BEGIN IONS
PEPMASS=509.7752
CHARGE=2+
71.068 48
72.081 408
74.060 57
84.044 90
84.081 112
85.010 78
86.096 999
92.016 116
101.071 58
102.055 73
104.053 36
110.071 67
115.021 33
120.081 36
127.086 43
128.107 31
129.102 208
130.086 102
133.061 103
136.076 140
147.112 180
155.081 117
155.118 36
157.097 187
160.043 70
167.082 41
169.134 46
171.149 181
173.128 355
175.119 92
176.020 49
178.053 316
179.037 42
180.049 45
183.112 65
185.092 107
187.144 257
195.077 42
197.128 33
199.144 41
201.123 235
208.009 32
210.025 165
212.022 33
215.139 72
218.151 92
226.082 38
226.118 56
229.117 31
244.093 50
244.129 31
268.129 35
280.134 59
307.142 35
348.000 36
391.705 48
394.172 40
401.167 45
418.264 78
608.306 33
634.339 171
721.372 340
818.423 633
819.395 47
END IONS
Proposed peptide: ISPSTDSLAK, probability 99%
Calculated monoisotopic mass: 1017.5342 Da
Precursor error: +1.6 ppm
Bond coverage: 6 of 9
Residues the ladder does not order: I1-S2, T5-D6, S7-L8
Identified fragments: 86.096 [imm L/I]; 818.423 [y8]; 173.128 [a2]; 721.372 [y7]; 201.123 [b2]; 129.102 [y1-H2O]; 157.097 [int SP-CO]; 147.112 [y1]; 634.339 [y6]; 84.081 [imm K-NH3]; 185.092 [int SP]; 130.086 [y1-NH3]; 218.151 [y2]; 418.264 [y4]; 183.112 [b2-H2O]; 74.060 [imm T]; 401.167 [int PSTD]; 167.082 [int SP-H2O]

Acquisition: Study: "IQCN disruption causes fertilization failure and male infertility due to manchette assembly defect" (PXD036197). The sample was prepared from Mus musculus. Testis lysates immunoprecipitated with calmodulin 1/2/3 antibody cross-linked to Protein A/G magnetic beads; eluents analysed by nanoLC-MS/MS on Q Exactive HF(-X), HCD; MaxQuant LFQ. Experimental condition: strain: C57BL/6J; material: testis; time: 8 weeks of age; extract: calmodulin immunoprecipitation eluate. The peptides come from proteins digested with trypsin. Recorded on Q Exactive HF. The peak lists were processed by MaxQuant, which moves fragments of known charge to their 1+ m/z.